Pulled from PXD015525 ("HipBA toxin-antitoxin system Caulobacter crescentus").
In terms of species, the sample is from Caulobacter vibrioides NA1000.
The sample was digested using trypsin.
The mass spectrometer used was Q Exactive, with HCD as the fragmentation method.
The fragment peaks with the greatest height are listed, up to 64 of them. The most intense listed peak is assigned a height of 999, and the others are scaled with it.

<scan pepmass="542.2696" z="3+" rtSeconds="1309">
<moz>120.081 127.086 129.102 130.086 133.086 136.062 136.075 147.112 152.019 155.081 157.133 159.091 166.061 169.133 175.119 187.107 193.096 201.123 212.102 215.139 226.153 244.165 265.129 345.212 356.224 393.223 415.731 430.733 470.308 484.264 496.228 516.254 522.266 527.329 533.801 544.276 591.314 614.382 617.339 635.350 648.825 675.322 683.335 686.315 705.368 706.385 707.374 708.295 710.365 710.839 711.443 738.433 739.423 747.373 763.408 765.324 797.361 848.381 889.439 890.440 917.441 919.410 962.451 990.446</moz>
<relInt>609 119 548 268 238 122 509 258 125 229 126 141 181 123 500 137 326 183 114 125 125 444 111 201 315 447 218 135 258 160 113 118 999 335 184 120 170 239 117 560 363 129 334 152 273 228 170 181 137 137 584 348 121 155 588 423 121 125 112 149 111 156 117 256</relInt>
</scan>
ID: MQRYEGPGAIEAFR, probability 50%; else MQRYEGPGALEAFR, probability 50%
The sequence fits with Ile and with Leu.
Neutral mass: 1623.787 Da
Annotation (first sequence):
ion	m/z
imm F	120.081
imm Y	136.075
y_1	175.119
GPG internal	212.102
y_3	393.223
y_8++	430.733
y_4	522.266
y_5-H2O	617.339
y_5	635.350
y_6	706.385
y_13++	747.373
y_7	763.408
b_6	765.324
b_8	919.410
a_9	962.451
b_9	990.446